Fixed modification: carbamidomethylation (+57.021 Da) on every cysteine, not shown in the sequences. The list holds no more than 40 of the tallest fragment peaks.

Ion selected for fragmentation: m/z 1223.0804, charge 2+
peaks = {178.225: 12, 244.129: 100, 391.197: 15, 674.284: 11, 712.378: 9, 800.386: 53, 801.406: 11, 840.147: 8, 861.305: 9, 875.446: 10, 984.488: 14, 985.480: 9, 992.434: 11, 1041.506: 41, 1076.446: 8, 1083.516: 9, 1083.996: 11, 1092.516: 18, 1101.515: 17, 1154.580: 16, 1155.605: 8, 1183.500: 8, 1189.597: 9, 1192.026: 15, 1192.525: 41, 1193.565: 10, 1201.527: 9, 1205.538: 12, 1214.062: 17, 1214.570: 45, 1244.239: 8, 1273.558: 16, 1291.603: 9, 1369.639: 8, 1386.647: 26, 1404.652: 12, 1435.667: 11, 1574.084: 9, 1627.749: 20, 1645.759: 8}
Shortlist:
1. LGYDTGPSDTQGVLGPSPPQSFPQ, probability 0.90
Formula: C108H161N27O38
Calculated mass: 2444.1496 Da
Share of listed intensity explained: 62%
Bonds covered: 7 of 23
Annotation: y2 at 244.129; y3 at 391.197; y7 at 800.386; y9 at 984.488; y10 at 1041.506; y11 at 1154.580; b12 at 1192.525; b13 at 1291.603; b14 at 1404.652; b17 at 1645.759; b13-18 at 1273.558; b14-18 at 1386.647; b17-18 at 1627.749; parent-18(2+) at 1214.062; parent-17(2+) at 1214.570

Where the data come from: The sample: run type: standard. Note that fragmentation was by HCD. No biological sample was used; the peptides were synthesised.